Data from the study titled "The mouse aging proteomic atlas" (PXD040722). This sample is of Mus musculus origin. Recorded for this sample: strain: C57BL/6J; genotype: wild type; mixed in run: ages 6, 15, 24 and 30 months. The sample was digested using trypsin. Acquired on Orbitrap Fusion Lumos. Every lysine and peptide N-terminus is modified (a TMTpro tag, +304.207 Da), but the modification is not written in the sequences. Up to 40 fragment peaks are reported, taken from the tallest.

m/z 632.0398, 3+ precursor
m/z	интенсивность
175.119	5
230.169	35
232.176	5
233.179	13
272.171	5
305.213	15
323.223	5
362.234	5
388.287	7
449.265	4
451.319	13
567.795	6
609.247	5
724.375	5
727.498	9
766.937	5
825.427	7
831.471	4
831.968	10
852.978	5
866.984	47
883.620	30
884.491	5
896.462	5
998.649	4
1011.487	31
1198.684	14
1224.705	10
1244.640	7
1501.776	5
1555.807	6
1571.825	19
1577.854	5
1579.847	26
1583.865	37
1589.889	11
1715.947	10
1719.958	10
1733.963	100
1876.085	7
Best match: GSSTSTADKK - confident, 99%
Modified residues: only the fixed ones
Matched intensity: 23%
Source protein: G-protein coupled receptor 157 (Gpr157, Q8C206)
Protein positions: 218-227
Residues the ladder does not order: S3-S5
Peak annotations:
tag ion: 305.213
b1: 362.234
b2: 449.265
y1: 451.319
b5: 724.375
y9^2: 766.937
b6: 825.427
y2: 883.620
b7: 896.462
y3: 998.649
b8: 1011.487